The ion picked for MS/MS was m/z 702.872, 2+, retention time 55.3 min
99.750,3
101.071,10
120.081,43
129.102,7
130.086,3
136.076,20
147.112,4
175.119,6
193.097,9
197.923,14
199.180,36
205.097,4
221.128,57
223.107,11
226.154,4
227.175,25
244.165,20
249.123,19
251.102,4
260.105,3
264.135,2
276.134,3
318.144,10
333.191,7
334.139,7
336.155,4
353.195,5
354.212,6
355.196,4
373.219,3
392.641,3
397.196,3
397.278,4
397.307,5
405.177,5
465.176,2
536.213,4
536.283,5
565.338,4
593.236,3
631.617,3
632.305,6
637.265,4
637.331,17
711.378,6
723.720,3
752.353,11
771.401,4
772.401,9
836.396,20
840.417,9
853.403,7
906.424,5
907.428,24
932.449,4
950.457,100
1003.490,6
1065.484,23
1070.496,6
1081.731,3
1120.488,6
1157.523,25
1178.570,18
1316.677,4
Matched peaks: y1 +R 175.12, y3 +PT 373.22, y4 +Y 536.28, y5 +T 637.33, y6 +D 752.35, y7 +T 853.40, y8 +P 950.46, y9 +D 1065.48, y10 +L 1178.57, b2 +LL 227.18, y8-H2O 932.45, a2 199.18, immonium Y 136.08
Peptide matches: {"LLLDPTDTYPTR": 0.99}
Modifications: none
Molecular formula: C63H101N15O21
Bond coverage: 9 of 11
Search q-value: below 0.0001
Protein: Putative 4.1 G protein (A0A3Q0KKT7)
Location: 15-26
Protein's organism: Schistosoma mansoni
Precursor neutral mass: 1403.729 Da
Residues the ladder does not order: P10-T11
Probably co-isolated: TFSYAGFEMQPK [z=2] - y1 147.11, y2 244.17, b2 249.12, b3 336.16, y5 632.31, y7 836.40, y8 907.43, y9 1070.50, y10 1157.52

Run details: The biological source of the sample is Schistosoma mansoni. Sample details: material: esophageal fragment of adult worm; time: adult, 45 days after mouse infection. Proteolysis: trypsin. Mass spectrometer: Q Exactive HF.